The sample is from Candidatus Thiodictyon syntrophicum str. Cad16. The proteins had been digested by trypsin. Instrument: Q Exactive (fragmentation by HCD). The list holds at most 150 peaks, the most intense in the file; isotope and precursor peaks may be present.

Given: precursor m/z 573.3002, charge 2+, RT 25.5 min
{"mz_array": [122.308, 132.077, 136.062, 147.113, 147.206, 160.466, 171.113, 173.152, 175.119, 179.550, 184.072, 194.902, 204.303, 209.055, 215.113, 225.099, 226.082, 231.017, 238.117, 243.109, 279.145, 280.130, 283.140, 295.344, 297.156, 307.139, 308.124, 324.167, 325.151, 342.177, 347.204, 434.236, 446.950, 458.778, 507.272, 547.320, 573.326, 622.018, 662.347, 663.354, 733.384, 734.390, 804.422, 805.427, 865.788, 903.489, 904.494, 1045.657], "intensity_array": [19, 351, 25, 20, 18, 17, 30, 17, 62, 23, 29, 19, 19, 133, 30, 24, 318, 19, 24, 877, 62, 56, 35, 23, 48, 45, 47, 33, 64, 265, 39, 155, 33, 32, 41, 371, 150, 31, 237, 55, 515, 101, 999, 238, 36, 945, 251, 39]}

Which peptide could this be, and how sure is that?
NQVAADISTAR [99%]

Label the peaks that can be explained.
171.11 (VA internal), 175.12 (y1), 215.11 (a2), 225.10 (b2-H2O), 226.08 (b2-NH3), 243.11 (b2), 324.17 (b3-H2O), 325.15 (b3-NH3), 342.18 (b3), 347.20 (y3), 434.24 (y4), 507.27 (y10-H2O^2), 547.32 (y5), 662.35 (y6), 663.35 (y6+i), 733.38 (y7), 734.39 (y7+i), 804.42 (y8), 805.43 (y8+i), 903.49 (y9), 904.49 (y9+i)

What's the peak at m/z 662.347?
The ion at m/z 662.347 is y6, corresponding to the last 6 residues (DISTAR), charge 1+.